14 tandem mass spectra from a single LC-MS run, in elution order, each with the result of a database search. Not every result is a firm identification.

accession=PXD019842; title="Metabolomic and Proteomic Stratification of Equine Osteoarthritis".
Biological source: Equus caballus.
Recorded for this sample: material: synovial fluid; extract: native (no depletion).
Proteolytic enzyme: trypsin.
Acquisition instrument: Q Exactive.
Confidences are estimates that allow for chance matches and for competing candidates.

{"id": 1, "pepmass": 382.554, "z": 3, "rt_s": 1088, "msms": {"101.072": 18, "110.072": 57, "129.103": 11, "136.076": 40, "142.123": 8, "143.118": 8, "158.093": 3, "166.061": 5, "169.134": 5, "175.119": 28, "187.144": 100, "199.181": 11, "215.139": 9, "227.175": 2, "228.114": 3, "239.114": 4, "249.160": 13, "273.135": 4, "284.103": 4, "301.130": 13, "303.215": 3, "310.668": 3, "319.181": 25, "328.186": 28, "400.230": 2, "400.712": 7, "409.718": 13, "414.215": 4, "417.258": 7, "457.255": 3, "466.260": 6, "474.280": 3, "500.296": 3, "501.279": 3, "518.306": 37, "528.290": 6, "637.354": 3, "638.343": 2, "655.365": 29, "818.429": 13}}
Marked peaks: 187.144 a2, 110.072 immonium H, 136.076 immonium Y, 518.306 y4, 655.365 y5, 328.186 y5²⁺, 175.119 y1, 319.181 y5-H2O²⁺, 301.130 internal YH, 409.718 y6²⁺, 818.429 y6, 199.181 internal LI-CO, 215.139 b2, 400.712 y6-H2O²⁺, 417.258 y3, 466.260 y7²⁺, 273.135 internal YH-CO, 239.114 internal HT, 414.215 internal IYH, 158.093 y1-NH3, 303.215 y2, 637.354 y5-H2O, 500.296 y4-H2O, 501.279 y4-NH3, 457.255 y7-H2O²⁺, 638.343 y5-NH3, 227.175 internal LI, 400.230 y3-NH3
What it could be: {"TLIYHTNKR": "75%", "other": "25%"}

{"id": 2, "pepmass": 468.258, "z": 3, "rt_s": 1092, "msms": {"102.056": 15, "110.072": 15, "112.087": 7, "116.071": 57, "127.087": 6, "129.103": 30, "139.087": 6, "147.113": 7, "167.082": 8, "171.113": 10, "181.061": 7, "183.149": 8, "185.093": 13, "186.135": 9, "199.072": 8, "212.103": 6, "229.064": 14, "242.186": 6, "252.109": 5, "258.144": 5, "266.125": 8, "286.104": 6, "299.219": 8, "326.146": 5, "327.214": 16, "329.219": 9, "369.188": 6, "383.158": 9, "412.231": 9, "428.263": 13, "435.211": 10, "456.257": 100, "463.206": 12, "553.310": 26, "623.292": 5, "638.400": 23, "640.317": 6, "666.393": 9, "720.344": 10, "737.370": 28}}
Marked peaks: 456.257 b3, 129.103 y1-H2O, 737.370 y6, 553.310 b4, 638.400 a5, 327.214 b2, 110.072 immonium H, 102.056 immonium E, 428.263 a3, 463.206 internal PNNH, 720.344 y6-NH3, 412.231 y3, 186.135 a1, 666.393 b5, 266.125 internal HQ, 299.219 a2, 147.113 y1, 112.087 immonium R-NH3, 640.317 y5, 212.103 internal PN, 369.188 y6²⁺, 623.292 y5-NH3, 258.144 y2-NH3, 326.146 internal PNN, 252.109 internal NH
What it could be: {"(+57.02)-RIEPIPNNHQK": "70%", "other": "30%"}

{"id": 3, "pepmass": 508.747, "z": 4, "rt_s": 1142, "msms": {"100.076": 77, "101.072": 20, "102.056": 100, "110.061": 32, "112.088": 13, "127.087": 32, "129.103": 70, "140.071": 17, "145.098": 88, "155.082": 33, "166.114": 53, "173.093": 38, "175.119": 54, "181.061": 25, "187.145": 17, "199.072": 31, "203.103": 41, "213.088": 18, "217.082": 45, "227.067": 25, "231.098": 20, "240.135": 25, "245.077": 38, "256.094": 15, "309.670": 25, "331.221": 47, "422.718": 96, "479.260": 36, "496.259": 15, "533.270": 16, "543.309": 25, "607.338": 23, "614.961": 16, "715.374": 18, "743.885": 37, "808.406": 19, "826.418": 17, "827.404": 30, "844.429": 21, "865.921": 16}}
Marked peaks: 102.056 immonium E, 422.718 y7²⁺, 145.098 a2, 175.119 y1, 166.114 y2²⁺, 331.221 y2, 217.082 internal SE, 203.103 internal TE-CO, 173.093 b2, 245.077 internal ED, 743.885 y13²⁺, 479.260 y8²⁺, 155.082 b2-H2O, 199.072 internal SE-H2O, 827.404 y7-NH3, 227.067 internal ED-H2O, 309.670 y5²⁺, 543.309 y9²⁺, 607.338 y10²⁺, 844.429 y7, 231.098 internal TE, 101.072 immonium Q, 808.406 y14²⁺, 213.088 internal TE-H2O, 715.374 y12²⁺, 826.418 y7-H2O, 865.921 y15²⁺, 496.259 y13³⁺, 112.088 immonium R-NH3
What it could be: {"ATEDEGSEQKIPEATN(+0.98)RR": "99%"}
Theoretical neutral mass: 2030.9505 Da

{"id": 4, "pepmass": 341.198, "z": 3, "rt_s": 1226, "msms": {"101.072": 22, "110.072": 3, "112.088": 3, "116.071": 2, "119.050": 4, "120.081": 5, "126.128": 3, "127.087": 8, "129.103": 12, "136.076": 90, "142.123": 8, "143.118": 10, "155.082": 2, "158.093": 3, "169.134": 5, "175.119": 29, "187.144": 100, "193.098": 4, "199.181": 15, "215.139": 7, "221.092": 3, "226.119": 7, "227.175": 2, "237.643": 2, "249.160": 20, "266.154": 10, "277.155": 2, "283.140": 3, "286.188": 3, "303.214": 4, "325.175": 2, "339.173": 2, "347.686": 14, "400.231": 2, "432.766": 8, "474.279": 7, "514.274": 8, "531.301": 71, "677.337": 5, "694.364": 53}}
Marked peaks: 187.144 a2, 136.076 immonium Y, 531.301 y5, 694.364 y6, 175.119 y1, 249.160 internal IY-CO, 199.181 internal LI-CO, 347.686 y6²⁺, 266.154 y5²⁺, 514.274 y5-NH3, 474.279 y4, 215.139 b2, 677.337 y6-NH3, 193.098 internal YG-CO, 303.214 y2, 286.188 y2-NH3, 158.093 y1-NH3, 221.092 internal YG, 112.088 immonium R-NH3, 400.231 y3-NH3, 227.175 internal LI, 339.173 y6-NH3²⁺, 277.155 internal IY, 237.643 y4²⁺
What it could be: {"TLIYGGNKR": "75%", "other": "25%"}

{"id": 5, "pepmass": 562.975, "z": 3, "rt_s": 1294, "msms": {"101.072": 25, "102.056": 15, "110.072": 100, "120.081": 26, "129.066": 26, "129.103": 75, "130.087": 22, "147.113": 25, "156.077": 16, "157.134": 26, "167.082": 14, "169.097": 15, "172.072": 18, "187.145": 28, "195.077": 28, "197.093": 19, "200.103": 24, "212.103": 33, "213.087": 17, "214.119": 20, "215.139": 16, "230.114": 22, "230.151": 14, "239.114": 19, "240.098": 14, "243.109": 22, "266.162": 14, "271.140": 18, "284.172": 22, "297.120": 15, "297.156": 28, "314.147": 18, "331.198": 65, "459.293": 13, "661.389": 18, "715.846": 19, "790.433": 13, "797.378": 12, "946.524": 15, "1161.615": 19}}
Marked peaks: 129.103 y1-H2O, 331.198 y3, 101.072 immonium Q, 147.113 y1, 200.103 internal GAA, 130.087 y1-NH3, 243.109 internal NGA, 214.119 b2, 1161.615 y11, 197.093 b2-NH3, 661.389 y6, 314.147 internal NGAA, 271.140 b3, 946.524 y9, 230.151 y4²⁺, 790.433 y7, 459.293 y4
What it could be: {"VNGAAISQGVQ(+0.98)TTKPSK": "99%"}
Theoretical neutral mass: 1685.8948 Da | From protein: Immmunoglobulin lambda light chain variable region (IGL, A0A0A1E6L5) | Species: Equus caballus

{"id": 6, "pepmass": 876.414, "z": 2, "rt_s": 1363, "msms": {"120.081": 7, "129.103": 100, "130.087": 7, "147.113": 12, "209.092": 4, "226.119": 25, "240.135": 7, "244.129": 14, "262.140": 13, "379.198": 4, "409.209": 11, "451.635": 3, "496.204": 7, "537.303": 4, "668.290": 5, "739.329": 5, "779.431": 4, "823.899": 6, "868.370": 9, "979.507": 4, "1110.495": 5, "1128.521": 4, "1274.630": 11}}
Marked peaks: 129.103 y1-H2O, 244.129 y2-H2O, 262.140 y2, 147.113 y1, 130.087 y1-NH3
What it could be: {"KKEEDWQQMSAQDK with an M+1 precursor": "60%", "other": "40%"}

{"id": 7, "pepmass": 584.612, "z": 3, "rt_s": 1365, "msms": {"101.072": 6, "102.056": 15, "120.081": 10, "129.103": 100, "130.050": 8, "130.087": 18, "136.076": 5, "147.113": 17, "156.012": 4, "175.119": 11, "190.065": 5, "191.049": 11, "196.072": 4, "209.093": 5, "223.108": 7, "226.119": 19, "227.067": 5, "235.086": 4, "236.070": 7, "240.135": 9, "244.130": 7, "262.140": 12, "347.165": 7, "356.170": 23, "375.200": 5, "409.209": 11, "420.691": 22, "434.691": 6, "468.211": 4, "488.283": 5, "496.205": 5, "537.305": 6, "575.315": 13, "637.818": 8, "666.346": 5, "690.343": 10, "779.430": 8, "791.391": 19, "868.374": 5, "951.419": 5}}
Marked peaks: 129.103 b2²⁺, 130.087 y1-NH3, 147.113 y1, 102.056 immonium E, 262.140 y2, 244.130 y2-H2O, 101.072 immonium Q, 468.211 y8²⁺
What it could be: {"KKEEDWQQMSAQDK with an M+1 precursor": "65%", "other": "35%"}

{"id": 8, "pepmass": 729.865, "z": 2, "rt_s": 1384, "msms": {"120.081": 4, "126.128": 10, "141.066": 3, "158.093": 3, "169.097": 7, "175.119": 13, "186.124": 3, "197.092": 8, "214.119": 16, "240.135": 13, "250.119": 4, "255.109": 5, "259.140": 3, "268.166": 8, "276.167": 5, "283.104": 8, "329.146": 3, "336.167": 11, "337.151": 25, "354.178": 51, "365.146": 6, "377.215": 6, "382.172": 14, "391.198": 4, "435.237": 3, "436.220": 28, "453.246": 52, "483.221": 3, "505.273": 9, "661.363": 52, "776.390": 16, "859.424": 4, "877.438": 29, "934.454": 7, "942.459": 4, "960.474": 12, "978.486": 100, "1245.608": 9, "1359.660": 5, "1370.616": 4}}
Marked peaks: 978.486 y9, 661.363 y6, 354.178 a4, 877.438 y8, 776.390 y7, 214.119 b2, 382.172 b4, 175.119 y1, 960.474 y9-H2O, 1245.608 y12, 505.273 y4, 283.104 internal ND(-18.01)A, 197.092 b2-NH3, 365.146 b4-NH3, 377.215 y3, 1359.660 y13, 276.167 y2, 859.424 y8-H2O, 186.124 a2, 259.140 y2-NH3, 158.093 y1-NH3
What it could be: {"VND(-18.01)AVTTDGVQTTR": "70%", "other": "30%"}

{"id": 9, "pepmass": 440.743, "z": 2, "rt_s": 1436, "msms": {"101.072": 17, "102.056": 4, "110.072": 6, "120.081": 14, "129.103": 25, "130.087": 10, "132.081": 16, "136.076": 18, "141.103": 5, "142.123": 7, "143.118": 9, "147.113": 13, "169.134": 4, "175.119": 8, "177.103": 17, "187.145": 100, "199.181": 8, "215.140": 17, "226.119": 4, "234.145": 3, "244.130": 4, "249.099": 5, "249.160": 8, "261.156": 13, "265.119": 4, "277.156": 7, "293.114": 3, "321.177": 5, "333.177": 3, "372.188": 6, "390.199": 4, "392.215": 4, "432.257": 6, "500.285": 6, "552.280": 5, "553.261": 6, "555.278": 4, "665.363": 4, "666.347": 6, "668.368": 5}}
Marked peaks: 187.145 a2, 129.103 y1-H2O, 136.076 immonium Y, 215.140 b2, 147.113 y1, 130.087 y1-NH3, 249.160 internal IY-CO, 277.156 internal IY, 372.188 y4-H2O, 666.347 y6, 553.261 y5, 244.130 y2-H2O, 390.199 y4, 333.177 y3
What it could be: {"TLIYGAN(+0.98)K": "75%", "other": "25%"}

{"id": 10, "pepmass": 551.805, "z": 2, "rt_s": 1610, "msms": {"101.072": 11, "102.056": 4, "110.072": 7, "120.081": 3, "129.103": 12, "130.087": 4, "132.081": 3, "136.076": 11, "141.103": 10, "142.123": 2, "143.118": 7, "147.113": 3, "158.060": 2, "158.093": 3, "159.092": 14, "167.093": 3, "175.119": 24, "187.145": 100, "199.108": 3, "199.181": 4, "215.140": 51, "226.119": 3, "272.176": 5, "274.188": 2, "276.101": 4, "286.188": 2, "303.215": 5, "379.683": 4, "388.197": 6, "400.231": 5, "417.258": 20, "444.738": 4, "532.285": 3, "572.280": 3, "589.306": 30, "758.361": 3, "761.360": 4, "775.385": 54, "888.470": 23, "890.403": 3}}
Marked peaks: 187.145 a2, 775.385 y6, 215.140 b2, 589.306 y5, 175.119 y1, 888.470 y7, 417.258 y3, 159.092 immonium W, 388.197 y6²⁺, 400.231 y3-NH3, 303.215 y2, 444.738 y7²⁺, 379.683 y6-NH3²⁺, 758.361 y6-NH3, 532.285 y4, 572.280 y5-NH3, 158.093 y1-NH3, 286.188 y2-NH3
What it could be: {"TLIWGN(+0.98)NKR": "98%"}
Theoretical neutral mass: 1101.5931 Da | From protein: Immmunoglobulin lambda light chain variable region (IGL, A0A0A1E6D2) | Species: Equus caballus

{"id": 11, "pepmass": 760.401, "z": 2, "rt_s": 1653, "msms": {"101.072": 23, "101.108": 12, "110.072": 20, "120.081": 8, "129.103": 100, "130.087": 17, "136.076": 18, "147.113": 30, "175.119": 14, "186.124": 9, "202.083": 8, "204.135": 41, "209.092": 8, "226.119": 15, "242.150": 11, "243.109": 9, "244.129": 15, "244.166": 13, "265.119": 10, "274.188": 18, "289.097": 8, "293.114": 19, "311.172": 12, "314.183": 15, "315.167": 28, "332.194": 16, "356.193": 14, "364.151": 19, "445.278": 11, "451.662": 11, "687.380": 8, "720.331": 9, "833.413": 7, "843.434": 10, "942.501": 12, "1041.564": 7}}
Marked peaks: 129.103 y1-H2O, 204.135 y2, 147.113 y1, 315.167 y3-NH3, 101.072 immonium Q, 130.087 y1-NH3, 332.194 y3, 226.119 b2-H2O, 314.183 y3-H2O, 244.129 b2, 356.193 internal QLN, 101.108 a1, 445.278 y4, 720.331 b6, 186.124 y2-H2O, 687.380 y6, 120.081 immonium F, 833.413 b7
What it could be: {"KN(+0.98)SNFQLNQLQGK": "65%", "KNSN(+0.98)FQLNQLQGK": "15%", "KNSNFQ(+0.98)LNQLQGK": "10%"}

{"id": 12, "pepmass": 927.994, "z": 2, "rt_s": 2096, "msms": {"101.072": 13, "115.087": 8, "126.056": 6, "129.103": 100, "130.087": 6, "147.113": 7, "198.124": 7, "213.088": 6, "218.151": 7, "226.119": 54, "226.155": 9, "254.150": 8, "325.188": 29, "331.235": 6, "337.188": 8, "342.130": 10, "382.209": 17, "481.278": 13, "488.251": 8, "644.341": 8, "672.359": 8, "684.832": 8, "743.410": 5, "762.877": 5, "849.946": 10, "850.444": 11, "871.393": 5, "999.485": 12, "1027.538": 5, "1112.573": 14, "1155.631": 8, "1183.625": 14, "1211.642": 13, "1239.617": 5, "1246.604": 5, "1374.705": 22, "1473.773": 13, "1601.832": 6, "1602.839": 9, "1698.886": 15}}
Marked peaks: 129.103 a1, 226.119 internal QP, 325.188 internal GAPV, 1374.705 y12, 382.209 b4, 1698.886 y16, 1183.625 y10-NH3, 481.278 b5, 1473.773 y13, 101.072 immonium Q, 850.444 y16²⁺+i, 849.946 y16²⁺, 644.341 y11²⁺, 198.124 internal QP-CO, 218.151 y2, 147.113 y1, 130.087 y1-NH3, 331.235 y3, 762.877 b14²⁺
What it could be: {"(+57.02)-VGAPVSSQPC(+57.02)QEKVLAK": "35%", "other": "65%"}

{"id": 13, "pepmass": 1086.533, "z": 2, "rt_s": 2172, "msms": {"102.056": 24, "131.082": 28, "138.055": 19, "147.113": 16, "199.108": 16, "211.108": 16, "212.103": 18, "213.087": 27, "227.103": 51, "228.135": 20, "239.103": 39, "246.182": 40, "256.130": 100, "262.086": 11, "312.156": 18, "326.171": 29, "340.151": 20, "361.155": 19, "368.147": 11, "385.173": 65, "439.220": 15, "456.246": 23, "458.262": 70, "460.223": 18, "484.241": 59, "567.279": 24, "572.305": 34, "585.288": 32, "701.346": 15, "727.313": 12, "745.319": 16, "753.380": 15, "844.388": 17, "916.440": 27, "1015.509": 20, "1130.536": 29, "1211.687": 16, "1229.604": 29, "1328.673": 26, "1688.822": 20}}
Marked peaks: 256.130 b2, 458.262 y4, 385.173 b3, 484.241 b4, 227.103 internal PE, 246.182 y2, 572.305 y5, 585.288 b5, 326.171 internal PEV, 1229.604 y11, 1130.536 y10, 131.082 a1, 916.440 y8, 213.087 internal PD, 1328.673 y12, 567.279 b5-H2O, 102.056 immonium E, 456.246 a4, 228.135 a2, 1688.822 y15, 1015.509 y9, 361.155 internal VTC(+57.02), 460.223 internal VTC(+57.02)V, 312.156 internal PDV, 212.103 internal NP, 844.388 b7, 745.319 b6, 199.108 internal PE-CO, 147.113 y1, 701.346 y6, 727.313 b6-H2O, 262.086 internal TC(+57.02)
What it could be: {"(+57.02)-TPEVTC(+57.02)VVVDVSQENPDVK": "70%", "other": "30%"}

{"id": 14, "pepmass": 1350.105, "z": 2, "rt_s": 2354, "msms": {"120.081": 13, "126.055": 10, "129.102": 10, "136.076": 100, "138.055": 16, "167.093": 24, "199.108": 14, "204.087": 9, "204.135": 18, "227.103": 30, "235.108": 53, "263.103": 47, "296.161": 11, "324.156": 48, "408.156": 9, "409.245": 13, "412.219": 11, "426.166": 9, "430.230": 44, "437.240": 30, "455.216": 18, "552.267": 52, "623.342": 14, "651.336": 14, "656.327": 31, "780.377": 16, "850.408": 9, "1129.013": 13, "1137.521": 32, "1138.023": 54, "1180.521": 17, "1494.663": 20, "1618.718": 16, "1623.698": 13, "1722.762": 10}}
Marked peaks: 136.076 immonium Y, 1138.023 y19²⁺+i, 235.108 a2, 552.267 internal PPEID, 324.156 internal PPE, 263.103 b2, 430.230 y4, 1137.521 y19²⁺, 656.327 y6, 437.240 internal PPEI, 227.103 internal PE, 1494.663 y12, 204.135 y2, 455.216 internal PEID, 1180.521 y10, 199.108 internal PE-CO, 651.336 internal PPEIDV, 120.081 immonium F, 1129.013 y19-NH3²⁺, 1623.698 y13, 412.219 y4-H2O, 1722.762 y14, 129.102 y1-H2O, 426.166 b3, 850.408 y7, 408.156 b3-H2O
What it could be: {"DFYPPEIDVEWQSNEH(+57.02)PEPEGK": "40%", "other": "60%"}